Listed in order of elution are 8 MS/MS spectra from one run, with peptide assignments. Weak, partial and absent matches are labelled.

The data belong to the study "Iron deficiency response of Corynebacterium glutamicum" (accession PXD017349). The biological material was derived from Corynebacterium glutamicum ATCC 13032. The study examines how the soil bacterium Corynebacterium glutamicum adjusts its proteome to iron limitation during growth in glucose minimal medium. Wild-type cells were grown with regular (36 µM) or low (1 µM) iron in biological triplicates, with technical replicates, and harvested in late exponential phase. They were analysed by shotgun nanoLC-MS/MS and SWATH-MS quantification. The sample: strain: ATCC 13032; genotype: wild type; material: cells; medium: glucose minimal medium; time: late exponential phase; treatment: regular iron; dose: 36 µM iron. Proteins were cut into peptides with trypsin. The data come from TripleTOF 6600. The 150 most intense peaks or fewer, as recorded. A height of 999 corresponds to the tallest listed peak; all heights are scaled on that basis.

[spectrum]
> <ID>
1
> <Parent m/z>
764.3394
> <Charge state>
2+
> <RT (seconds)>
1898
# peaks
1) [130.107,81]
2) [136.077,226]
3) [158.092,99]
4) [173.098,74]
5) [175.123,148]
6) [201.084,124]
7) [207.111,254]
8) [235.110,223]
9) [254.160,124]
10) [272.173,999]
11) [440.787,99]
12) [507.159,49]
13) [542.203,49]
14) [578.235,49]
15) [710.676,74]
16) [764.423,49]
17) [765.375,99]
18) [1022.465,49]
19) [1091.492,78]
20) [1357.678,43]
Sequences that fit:
1) AYAEAETNSGFDPR (confidence 0.60)
Matched peaks:
y2: 272.173
a2: 207.111
imm(Y): 136.077
b2: 235.110
y2-H2O: 254.160
y1-NH3: 158.092
y9: 1022.465

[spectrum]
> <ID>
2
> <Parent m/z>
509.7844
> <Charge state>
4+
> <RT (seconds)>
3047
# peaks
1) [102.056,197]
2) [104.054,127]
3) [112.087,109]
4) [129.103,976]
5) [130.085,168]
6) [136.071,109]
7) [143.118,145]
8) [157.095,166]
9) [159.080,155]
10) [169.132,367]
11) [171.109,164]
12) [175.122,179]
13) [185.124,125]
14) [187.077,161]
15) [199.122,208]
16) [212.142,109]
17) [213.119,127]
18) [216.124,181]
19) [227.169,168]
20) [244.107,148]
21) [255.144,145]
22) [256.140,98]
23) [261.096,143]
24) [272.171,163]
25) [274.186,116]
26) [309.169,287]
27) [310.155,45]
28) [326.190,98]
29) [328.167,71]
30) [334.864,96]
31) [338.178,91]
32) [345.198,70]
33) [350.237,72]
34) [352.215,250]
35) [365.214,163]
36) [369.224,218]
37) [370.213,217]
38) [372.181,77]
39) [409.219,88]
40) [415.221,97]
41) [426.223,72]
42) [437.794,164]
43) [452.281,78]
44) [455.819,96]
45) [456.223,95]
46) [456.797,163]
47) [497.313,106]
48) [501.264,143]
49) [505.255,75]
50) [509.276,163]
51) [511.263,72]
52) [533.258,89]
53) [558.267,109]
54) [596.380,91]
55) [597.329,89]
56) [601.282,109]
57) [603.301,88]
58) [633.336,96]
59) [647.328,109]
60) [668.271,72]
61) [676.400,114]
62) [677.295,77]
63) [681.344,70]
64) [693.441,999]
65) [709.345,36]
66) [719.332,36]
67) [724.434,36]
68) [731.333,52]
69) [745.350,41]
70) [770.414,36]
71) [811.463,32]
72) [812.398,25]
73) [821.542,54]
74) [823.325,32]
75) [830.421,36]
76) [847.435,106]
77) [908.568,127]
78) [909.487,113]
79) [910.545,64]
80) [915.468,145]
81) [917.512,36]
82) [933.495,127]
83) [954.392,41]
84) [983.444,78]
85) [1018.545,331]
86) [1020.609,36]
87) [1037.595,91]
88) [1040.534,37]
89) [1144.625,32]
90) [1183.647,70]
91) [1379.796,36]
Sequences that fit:
1) LGILMEGEGVESKPVKPPR (confidence 0.99)
Precursor error: -2.5 ppm | Species: Corynebacterium glutamicum
Matched peaks:
y6: 693.441
y3: 369.224
imm(E): 102.056
b2: 171.109
y2: 272.171
a2: 143.118
y2-NH3: 255.144
y17++: 933.495
imm(M): 104.054
y8: 908.568
y6-NH3: 676.400
imm(R-NH3): 112.087
y4: 497.313
y5: 596.380
y9: 1037.595
y7: 821.542
b15++: 770.414

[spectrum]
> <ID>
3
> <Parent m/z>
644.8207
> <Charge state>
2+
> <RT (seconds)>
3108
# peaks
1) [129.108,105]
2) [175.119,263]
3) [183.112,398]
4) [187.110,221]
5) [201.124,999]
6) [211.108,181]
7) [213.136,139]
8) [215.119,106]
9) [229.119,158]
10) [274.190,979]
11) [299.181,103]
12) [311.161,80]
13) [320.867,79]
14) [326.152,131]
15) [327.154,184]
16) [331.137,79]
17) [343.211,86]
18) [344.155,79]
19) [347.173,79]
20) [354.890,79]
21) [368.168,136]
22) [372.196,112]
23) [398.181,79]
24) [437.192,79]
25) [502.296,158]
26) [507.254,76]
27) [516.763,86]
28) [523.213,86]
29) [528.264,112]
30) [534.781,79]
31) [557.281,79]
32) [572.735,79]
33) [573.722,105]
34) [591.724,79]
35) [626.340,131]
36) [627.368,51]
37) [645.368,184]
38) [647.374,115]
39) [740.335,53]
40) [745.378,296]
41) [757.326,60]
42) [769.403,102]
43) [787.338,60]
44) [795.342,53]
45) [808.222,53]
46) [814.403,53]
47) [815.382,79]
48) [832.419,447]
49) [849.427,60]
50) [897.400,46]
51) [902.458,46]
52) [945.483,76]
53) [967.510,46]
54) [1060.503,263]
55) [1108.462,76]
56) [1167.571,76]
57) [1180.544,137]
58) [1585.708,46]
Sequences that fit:
1) EVDLSGADIDVR (confidence 0.99)
Precursor error: -3.0 ppm | Species: Corynebacterium glutamicum
Matched peaks:
a2: 201.124
y2: 274.190
y8: 832.419
y7: 745.378
y1: 175.119
y10: 1060.503
b2-H2O: 211.108
b2: 229.119
y4: 502.296
y8-NH3: 815.382
y9: 945.483
b8: 787.338
y8-H2O: 814.403

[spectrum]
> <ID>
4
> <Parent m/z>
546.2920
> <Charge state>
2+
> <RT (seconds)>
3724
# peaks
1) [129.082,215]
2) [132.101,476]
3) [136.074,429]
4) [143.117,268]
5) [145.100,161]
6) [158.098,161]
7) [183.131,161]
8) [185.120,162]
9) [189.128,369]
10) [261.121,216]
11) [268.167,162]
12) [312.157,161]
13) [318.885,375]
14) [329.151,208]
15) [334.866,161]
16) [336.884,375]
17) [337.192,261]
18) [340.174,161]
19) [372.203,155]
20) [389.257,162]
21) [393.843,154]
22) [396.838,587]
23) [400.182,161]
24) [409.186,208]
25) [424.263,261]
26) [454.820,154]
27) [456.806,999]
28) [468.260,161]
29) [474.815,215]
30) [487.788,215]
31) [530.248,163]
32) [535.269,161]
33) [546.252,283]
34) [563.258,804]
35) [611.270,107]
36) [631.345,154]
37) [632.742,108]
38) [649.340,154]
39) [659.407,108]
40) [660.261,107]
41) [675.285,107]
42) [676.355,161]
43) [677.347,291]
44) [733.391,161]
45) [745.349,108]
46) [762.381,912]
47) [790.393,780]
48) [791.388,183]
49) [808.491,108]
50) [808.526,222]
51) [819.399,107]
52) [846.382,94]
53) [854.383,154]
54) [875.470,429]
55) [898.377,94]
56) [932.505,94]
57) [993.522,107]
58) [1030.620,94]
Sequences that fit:
1) YRGGELNLGL (confidence 0.90)
Precursor error: -7.0 ppm | Species: Corynebacterium glutamicum
Matched peaks:
b5: 563.258
b7: 790.393
y1: 132.101
imm(Y): 136.074
b6: 676.355

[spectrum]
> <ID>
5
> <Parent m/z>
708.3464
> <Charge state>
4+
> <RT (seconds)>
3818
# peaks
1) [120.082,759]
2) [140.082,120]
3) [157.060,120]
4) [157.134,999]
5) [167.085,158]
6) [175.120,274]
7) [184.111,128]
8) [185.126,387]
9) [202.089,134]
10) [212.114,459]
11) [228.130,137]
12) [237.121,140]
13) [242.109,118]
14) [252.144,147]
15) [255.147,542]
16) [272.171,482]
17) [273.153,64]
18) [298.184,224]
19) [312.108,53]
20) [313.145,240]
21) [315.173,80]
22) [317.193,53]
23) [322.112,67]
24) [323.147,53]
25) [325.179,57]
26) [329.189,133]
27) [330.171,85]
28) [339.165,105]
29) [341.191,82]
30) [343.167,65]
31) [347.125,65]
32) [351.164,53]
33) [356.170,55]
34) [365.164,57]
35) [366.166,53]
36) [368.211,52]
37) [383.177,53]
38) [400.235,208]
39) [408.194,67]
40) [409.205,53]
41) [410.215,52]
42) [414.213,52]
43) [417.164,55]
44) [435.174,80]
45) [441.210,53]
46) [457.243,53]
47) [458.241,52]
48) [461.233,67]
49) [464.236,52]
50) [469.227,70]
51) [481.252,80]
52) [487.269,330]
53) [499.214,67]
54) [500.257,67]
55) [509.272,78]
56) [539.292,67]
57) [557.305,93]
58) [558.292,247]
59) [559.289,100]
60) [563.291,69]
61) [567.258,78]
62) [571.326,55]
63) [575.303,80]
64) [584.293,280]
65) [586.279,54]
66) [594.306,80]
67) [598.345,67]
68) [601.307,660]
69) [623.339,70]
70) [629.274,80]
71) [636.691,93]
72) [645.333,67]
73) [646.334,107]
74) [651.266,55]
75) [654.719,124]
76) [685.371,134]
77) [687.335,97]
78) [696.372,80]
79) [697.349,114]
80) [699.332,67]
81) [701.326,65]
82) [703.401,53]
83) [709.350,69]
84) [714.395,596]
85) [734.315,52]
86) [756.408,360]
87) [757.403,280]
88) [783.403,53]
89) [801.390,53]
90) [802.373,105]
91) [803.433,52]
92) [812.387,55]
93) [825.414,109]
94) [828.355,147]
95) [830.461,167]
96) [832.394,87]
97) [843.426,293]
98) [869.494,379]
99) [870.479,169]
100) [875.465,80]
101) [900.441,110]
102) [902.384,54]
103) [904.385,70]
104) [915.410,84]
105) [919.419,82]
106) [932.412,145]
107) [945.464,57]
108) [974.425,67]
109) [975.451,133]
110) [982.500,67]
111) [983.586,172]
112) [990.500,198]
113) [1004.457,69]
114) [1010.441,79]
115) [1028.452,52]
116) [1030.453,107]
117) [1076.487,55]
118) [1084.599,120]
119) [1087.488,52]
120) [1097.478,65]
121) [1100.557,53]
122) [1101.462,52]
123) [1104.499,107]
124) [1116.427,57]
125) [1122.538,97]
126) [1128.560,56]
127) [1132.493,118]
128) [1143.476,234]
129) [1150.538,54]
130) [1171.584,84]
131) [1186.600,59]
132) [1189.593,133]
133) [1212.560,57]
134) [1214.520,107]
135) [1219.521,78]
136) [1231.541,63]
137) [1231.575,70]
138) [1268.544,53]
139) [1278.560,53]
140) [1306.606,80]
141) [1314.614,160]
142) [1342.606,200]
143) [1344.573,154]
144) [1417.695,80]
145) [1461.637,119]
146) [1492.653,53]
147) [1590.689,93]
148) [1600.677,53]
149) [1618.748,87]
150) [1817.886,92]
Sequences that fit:
1) AIISNPNTSDEDRLDAQFELNSQPR (confidence 0.99)
Precursor error: +1.3 ppm | Species: Corynebacterium glutamicum
Matched peaks:
a2: 157.134
imm(F): 120.082
y5: 601.307
y6: 714.395
y2-NH3: 255.147
y2: 272.171
b2: 185.126
y4: 487.269
y7: 843.426
y1: 175.120
y3: 400.235
y8: 990.500
y23-H2O++: 1314.614
y10: 1189.593
y15-H2O++: 900.441
y7-H2O: 825.414
y15: 1817.886
y10-H2O: 1171.584
y12: 1417.695
y6-H2O: 696.372
b15-H2O++: 812.387
y9-H2O: 1100.557

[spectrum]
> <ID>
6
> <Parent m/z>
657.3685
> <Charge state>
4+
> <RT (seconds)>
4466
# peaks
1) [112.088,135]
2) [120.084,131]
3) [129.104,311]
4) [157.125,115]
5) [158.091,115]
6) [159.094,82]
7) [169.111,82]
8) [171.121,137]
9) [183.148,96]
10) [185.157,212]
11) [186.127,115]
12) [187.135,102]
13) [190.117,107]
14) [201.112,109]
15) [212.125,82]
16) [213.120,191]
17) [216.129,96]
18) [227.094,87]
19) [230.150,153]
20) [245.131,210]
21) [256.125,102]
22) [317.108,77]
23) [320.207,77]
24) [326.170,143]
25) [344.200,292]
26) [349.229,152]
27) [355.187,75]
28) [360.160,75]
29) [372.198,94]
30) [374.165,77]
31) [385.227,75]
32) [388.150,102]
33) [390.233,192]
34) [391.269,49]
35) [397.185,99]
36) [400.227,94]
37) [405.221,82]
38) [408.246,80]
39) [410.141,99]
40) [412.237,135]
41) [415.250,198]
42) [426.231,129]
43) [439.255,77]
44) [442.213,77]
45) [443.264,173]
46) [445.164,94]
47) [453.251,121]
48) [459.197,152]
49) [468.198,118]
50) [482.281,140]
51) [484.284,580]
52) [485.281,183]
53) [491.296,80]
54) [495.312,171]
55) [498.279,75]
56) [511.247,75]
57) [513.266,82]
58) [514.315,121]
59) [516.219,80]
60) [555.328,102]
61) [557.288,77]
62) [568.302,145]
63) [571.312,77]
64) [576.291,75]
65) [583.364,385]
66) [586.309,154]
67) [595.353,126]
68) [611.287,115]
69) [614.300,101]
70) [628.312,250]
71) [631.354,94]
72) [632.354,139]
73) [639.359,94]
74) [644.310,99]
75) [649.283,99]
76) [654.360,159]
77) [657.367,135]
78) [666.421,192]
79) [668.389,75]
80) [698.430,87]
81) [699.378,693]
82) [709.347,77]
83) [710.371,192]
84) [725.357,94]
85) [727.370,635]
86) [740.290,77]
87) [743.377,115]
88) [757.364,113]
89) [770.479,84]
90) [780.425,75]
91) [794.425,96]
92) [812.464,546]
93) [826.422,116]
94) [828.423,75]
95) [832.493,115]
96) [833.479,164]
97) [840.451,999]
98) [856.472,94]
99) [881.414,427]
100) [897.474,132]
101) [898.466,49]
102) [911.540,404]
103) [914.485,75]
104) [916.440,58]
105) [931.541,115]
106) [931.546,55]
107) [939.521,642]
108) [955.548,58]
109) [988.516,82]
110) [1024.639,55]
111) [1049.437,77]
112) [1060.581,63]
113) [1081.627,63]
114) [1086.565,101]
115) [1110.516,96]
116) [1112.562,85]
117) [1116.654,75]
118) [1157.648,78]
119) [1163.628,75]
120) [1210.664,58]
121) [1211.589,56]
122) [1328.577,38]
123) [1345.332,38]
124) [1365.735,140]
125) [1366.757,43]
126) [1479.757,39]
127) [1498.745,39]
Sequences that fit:
1) LGDREGVLVIASDNAGKVPFVVAATK (confidence 0.90)
Precursor error: -1.6 ppm | Species: Corynebacterium glutamicum
Matched peaks:
b8: 840.451
a7: 699.378
b9: 939.521
b7: 727.370
a8: 812.464
b6: 628.312
y4: 390.233
internal VPFV: 443.264
b13-H2O++: 654.360
y2-H2O: 230.150
imm(R-NH3): 112.088
precursor++++: 657.367
imm(F): 120.084
b6-NH3: 611.287
y8: 832.493
b19+++: 631.354
internal SDN: 317.108
b7-H2O: 709.347
b7-H2O++: 355.187
y11: 1116.654
b21-H2O++: 1060.581
b12: 1210.664
y9: 931.546

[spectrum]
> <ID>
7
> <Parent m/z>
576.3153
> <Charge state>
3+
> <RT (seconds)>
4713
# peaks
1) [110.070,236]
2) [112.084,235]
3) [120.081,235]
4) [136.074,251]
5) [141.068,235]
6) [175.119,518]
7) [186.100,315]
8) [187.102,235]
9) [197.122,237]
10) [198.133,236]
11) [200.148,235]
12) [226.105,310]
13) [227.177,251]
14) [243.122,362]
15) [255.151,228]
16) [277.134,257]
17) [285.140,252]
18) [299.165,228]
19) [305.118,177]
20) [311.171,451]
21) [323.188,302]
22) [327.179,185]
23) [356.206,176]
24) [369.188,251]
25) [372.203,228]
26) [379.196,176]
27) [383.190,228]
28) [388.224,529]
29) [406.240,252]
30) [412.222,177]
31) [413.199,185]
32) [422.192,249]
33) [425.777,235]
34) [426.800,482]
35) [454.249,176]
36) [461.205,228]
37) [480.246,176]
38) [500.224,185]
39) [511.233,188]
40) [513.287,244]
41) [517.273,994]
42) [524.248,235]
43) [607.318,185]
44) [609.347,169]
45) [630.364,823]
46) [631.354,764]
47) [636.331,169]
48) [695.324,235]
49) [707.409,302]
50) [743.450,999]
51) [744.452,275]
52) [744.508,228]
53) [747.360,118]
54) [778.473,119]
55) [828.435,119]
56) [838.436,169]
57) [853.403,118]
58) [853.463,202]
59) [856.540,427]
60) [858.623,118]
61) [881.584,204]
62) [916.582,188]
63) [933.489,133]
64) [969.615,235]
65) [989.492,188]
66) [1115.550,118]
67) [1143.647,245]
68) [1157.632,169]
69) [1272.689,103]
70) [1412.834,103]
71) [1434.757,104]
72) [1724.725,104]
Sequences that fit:
1) ANGLTEGDILLLENVR (confidence 0.90)
Precursor error: -1.2 ppm | Species: Corynebacterium glutamicum
Matched peaks:
y6: 743.450
y4: 517.273
y5: 630.364
y3: 388.224
y1: 175.119
y7: 856.540
y6 M+1: 744.452
y8: 969.615
b9-H2O: 853.403

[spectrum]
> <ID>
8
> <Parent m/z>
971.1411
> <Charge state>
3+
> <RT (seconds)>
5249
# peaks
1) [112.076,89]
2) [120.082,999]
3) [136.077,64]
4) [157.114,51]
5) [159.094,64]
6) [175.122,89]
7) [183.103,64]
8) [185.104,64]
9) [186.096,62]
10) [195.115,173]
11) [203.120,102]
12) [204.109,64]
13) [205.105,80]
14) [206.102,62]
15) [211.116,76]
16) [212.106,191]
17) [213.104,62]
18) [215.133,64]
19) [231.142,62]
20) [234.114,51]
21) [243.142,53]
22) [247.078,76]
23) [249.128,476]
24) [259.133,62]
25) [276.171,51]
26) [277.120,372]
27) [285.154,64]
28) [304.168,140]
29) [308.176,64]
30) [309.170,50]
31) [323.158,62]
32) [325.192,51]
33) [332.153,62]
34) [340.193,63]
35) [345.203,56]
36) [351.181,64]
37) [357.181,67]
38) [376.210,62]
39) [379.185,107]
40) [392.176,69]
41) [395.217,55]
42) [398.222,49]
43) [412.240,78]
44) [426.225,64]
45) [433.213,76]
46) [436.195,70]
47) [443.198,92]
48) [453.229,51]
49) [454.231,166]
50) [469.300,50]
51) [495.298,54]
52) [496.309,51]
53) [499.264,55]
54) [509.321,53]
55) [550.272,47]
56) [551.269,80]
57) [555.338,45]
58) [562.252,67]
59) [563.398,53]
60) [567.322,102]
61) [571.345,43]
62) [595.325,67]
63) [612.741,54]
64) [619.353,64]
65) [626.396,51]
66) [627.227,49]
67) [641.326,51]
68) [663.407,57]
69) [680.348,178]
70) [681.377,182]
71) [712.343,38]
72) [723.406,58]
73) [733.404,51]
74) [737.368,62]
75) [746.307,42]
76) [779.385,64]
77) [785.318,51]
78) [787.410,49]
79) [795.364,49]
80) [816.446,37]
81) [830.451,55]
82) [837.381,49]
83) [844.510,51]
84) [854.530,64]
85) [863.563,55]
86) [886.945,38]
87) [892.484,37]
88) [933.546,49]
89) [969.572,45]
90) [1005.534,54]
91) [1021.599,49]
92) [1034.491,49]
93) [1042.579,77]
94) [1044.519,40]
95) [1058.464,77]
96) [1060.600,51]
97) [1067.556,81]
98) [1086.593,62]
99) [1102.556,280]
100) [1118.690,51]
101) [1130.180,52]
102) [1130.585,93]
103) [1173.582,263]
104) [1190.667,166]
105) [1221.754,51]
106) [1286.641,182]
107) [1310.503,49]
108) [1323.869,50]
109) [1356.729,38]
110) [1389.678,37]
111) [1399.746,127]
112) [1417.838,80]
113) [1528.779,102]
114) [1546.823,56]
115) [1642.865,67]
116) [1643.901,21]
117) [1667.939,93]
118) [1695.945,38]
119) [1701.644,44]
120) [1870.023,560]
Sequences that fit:
1) FEVGFMDTDPNLEIIAPARDFAWTR (confidence 0.90)
Precursor error: +0.1 ppm | Species: Corynebacterium glutamicum
Matched peaks:
imm(F): 120.082
y16: 1870.023
a2: 249.128
b2: 277.120
y9-NH3: 1102.556
y10-NH3: 1173.582
y11-NH3: 1286.641
y5: 680.348
internal PNLE: 454.231
internal VGF: 304.168
y12-NH3: 1399.746
y13-NH3: 1528.779
internal PNLEI: 567.322
y1: 175.122
b4: 433.213
internal NLE: 357.181
imm(W): 159.094
y2: 276.171
internal PNL: 325.192
y6: 795.364